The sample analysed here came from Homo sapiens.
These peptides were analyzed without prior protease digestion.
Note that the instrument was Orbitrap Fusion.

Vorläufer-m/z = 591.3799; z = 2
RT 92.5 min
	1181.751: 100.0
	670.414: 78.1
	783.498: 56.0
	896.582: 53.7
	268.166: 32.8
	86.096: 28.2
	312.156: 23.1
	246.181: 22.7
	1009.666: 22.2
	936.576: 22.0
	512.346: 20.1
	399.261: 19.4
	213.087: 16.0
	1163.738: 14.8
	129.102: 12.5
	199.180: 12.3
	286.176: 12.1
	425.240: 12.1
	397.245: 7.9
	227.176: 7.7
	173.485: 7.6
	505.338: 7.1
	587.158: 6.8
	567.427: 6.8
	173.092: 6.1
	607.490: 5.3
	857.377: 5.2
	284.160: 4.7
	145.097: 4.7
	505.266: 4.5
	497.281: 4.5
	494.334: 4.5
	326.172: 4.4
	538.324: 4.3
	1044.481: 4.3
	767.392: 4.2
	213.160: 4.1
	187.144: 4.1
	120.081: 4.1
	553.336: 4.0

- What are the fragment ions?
  - 246.181: y2 +KV
- 670.414: y6
- 783.498: y7 +L
- 896.582: y8 +L
- 1009.666: y9 +L
- 505.338: y9²⁺
- 173.092: b2 +AT
- 286.176: b3 +L
- 399.261: b4 +L
- 512.346: b5 +L
- 936.576: b9
- 268.166: b3-H2O
- 494.334: b5-H2O
- 145.097: a2
- 1181.751: parent
- 199.180: int. LL-CO
- 213.087: int. PD
- 213.160: int. VI
- 227.176: int. LL
- 312.156: int. PDV
- 326.172: int. LPD
- 425.240: int. LPDV
- 553.336: int. PDVIK
- 86.096: immonium L/I

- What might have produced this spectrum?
  ATLLLPDVIKV
Certainty: secure
Other possibilities: -

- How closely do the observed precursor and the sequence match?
  That is an error of +1.8 ppm, since the calculated m/z is 591.3788.

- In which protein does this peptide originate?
  TBC1 domain family member 9 (TBC1D9, Q6ZT07), residues 213 to 223.

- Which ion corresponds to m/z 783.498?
  m/z: 783.498 | Ion: y7 | Description: the last 7 residues (LPDVIKV), charge 1+

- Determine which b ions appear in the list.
  b2, b3, b4, b5 and b9.